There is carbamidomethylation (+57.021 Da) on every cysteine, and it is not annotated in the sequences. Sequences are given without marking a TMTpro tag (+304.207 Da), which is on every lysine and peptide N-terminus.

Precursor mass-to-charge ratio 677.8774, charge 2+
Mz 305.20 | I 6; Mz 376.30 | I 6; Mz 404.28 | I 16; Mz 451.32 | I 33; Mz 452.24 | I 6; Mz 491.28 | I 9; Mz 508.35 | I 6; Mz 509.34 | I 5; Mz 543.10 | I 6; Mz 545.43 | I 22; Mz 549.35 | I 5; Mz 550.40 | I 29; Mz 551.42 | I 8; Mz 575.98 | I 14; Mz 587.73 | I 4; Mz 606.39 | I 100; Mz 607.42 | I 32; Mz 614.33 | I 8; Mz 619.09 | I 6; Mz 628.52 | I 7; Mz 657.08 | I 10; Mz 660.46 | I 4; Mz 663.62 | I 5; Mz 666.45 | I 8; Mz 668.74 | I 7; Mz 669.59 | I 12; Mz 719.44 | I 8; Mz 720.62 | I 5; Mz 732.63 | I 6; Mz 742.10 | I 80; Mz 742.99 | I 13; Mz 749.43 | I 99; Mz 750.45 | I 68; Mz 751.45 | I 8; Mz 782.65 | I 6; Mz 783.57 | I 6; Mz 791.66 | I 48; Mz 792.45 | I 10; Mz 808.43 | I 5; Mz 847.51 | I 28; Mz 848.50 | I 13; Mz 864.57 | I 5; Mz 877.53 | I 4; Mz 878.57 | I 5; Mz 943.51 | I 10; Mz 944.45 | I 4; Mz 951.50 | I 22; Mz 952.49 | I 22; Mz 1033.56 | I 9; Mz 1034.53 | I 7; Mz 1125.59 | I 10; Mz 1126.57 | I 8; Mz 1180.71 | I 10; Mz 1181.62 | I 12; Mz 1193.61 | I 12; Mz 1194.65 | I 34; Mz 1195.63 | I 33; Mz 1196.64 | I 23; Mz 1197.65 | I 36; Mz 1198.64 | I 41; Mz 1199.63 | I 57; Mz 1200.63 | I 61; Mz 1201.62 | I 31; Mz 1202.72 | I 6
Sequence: VSDIQWFR (99%)
Mods: only the fixed ones; Calculated monoisotopic mass: 1353.7366 Da; Intensity explained: 30%; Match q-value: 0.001; Protein match: Phosphomevalonate kinase (PMVK, Q15126)
Fragment ions: 508.35 [y3] | 749.43 [y5] | 864.57 [y6] | 951.50 [y7] | 404.28 [b1] | 606.39 [b3] | 719.44 [b4] | 847.51 [b5] | 1033.56 [b6] | 1180.71 [b7] | 305.20 [y2-NH3] | 376.30 [a1] | 491.28 [b2 or y3-NH3] | 607.42 [b3 M+1] | 848.50 [b5 M+1] | 1034.53 [b6 M+1]

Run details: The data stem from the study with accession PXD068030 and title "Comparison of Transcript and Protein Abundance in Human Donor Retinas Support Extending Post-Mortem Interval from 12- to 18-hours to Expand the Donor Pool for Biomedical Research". Taxonomy: Homo sapiens. Experimental condition: material: retina (macular punch inferior to fovea); mixed in multiplex: post-mortem interval 12 h and 18 h, 7 donors; fraction: high pH fraction 30% acetonitrile. Protein digestion was performed with trypsin. Acquired on Orbitrap Eclipse with CID. Fragment tolerance: 0.5 m/z.